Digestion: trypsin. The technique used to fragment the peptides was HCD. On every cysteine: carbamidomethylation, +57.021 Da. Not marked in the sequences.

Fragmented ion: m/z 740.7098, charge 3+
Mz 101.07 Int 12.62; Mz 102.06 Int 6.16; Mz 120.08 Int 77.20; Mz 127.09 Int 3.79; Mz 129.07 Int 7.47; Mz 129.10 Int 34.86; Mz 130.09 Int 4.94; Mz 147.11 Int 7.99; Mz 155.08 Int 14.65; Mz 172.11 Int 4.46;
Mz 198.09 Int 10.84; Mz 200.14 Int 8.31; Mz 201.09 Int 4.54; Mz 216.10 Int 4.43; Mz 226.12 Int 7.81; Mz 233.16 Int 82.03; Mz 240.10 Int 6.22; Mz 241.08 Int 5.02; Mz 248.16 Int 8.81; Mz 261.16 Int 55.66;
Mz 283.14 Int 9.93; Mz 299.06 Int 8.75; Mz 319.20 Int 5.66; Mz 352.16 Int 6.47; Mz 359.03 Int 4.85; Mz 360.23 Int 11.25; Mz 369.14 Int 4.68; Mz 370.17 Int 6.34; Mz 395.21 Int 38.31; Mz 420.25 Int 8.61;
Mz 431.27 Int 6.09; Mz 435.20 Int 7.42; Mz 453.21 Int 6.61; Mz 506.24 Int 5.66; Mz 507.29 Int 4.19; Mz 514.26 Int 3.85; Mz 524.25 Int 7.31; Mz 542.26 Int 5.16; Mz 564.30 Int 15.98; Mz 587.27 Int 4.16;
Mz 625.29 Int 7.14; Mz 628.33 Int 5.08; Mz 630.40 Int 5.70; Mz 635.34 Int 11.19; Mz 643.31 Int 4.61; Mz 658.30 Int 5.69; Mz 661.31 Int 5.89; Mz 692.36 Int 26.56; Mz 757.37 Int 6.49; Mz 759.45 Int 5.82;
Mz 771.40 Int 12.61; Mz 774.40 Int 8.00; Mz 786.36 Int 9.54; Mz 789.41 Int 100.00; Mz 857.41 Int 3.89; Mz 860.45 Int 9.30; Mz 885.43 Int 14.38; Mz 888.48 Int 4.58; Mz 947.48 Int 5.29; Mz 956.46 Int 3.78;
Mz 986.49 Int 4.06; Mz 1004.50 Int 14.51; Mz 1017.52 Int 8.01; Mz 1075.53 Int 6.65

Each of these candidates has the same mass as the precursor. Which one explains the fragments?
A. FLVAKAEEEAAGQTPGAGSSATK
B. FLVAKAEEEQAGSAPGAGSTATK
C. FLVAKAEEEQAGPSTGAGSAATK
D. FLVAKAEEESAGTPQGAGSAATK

Candidate B, FLVAKAEEEQAGSAPGAGSTATK. Matching the b and y ions to the spectrum gives 11 for A, 20 for B, 13 for C and 10 for D.

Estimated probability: 99%
Assigned peaks:
| m/z | ion |
|---|---|
| 147.11 | y1+ |
| 248.16 | y2+ |
| 319.20 | y3+ |
| 420.25 | y4+ |
| 564.30 | y6+ |
| 635.34 | y7+ |
| 692.36 | y8+ |
| 789.41 | y9+ |
| 395.21 | y9++ |
| 860.45 | y10+ |
| 947.48 | y11+ |
| 1004.50 | y12+ |
| 1075.53 | y13+ |
| 261.16 | b2+ |
| 360.23 | b3+ |
| 431.27 | b4+ |
| 630.40 | b6+ |
| 759.45 | b7+ |
| 888.48 | b8+ |
| 1017.52 | b9+ |
| 129.10 | y1-H2O+ |
| 130.09 | y1-NH3+ |
| 771.40 | y9-H2O+ |
| 986.49 | y12-H2O+ |
| 233.16 | a2+ |
| 127.09 | int. PG-CO |
| 129.07 | int. AG |
| 155.08 | int. PG |
| 198.09 | int. AGS-H2O |
| 200.14 | int. AK |
| 201.09 | int. AE |
| 216.10 | int. AGS |
| 226.12 | int. APG |
| 283.14 | int. PGAG |
| 370.17 | int. PGAGS |
| 101.07 | immonium Q |
| 102.06 | immonium E |
| 120.08 | immonium F |